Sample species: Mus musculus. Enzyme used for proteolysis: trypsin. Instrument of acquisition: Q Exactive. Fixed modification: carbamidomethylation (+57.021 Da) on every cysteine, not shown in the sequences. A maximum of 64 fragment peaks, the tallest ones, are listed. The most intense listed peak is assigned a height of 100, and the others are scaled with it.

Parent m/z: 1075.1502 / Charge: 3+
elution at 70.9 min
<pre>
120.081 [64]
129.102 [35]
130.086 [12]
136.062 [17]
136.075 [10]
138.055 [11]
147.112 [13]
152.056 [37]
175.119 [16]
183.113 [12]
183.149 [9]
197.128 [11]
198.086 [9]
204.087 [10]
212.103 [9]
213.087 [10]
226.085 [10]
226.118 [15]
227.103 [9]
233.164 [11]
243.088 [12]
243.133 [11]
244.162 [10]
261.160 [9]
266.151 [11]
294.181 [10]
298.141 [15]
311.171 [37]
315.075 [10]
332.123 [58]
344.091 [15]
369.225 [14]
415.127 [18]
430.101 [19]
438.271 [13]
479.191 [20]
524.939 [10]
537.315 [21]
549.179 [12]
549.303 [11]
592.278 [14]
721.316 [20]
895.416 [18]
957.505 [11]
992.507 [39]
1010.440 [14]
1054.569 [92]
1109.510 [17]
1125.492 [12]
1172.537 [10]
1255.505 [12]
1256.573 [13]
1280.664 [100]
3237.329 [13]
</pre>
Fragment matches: y(1) +R (175.119); y(3) +PP (369.225); y(5) +PA (537.315); y(10) (1054.569); y(12) +PE (1280.664); b(2) +S[Phospho]F (315.075); b(3) +D (430.101); b(3)-H3PO4 (332.123); b(4)-H3PO4 (479.191); b(5)-H3PO4 (592.278); b(6)-H3PO4 (721.316); internal-EP (227.103); internal-FL-CO (233.164); internal-LE (243.133); internal-FL (261.160); internal-PAP (266.151); internal-EPA (298.141); immonium F (120.081)
Peptide call: S[Phospho]FDFLEALDEPTMETHPEPPPPEPAPPR
ID confidence: 0.90
Next best: none
Molecular formula: C142H208N33O49PS
Calculated mass: 3222.4257 Da
Precursor mass error: +1.0 ppm
Matched intensity: 49%
Bond coverage: 7 of 27
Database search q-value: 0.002
Protein: Apical junction component 1 homolog (Ajm1, A2AJA9)
Protein's organism: Mus musculus
Order not fixed by the main ion series: S1-F2, F4-H16, P17-E18, P19-E23, P24-A25